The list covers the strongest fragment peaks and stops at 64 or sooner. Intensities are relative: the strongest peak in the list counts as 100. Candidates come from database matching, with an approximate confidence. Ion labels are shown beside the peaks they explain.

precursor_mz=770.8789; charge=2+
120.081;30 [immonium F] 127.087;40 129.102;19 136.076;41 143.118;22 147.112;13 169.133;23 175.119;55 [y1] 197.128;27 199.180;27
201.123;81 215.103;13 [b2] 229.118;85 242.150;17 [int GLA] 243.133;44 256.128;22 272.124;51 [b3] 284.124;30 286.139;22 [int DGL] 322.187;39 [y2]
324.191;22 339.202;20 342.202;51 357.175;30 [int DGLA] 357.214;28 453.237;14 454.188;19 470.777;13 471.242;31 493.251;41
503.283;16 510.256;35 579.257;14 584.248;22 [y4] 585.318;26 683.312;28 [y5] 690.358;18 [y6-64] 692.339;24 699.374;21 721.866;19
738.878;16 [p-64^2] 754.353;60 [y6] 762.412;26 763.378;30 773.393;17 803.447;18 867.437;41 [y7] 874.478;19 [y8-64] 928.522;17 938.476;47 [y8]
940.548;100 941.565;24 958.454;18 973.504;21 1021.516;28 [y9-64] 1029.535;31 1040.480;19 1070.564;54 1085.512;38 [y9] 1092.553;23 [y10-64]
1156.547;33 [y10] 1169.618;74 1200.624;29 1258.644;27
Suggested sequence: VDGLAM[+15.9949]ALAVM[+15.9949]DFR [99%]
Monoisotopic mass: 1539.7425 Da | Bonds covered: 11 of 13 | Precursor neutral mass: 1539.743 Da | Residues the ladder does not order: V1-D2, M11-D12
Probable co-eluting peptide: DILLENC[+57.0215]SLTATNVALQEM[+15.9949]R, charge 3, m/z 769.72; its peaks: 229.12 b2 | 342.20 b3 | 579.26 y4 | 692.34 y5 | 763.38 y6

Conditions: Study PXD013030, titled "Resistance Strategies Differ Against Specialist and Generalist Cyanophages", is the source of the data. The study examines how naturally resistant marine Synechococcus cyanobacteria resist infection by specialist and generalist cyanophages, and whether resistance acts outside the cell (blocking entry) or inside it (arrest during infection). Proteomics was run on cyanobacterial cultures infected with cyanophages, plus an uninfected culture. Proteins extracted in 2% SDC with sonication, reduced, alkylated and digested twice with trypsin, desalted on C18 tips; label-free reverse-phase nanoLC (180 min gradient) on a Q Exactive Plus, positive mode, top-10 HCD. Sample conditions: organism: Synechococcus; treatment: cyanophage infection. The protease here was trypsin. Ions fragmented via HCD.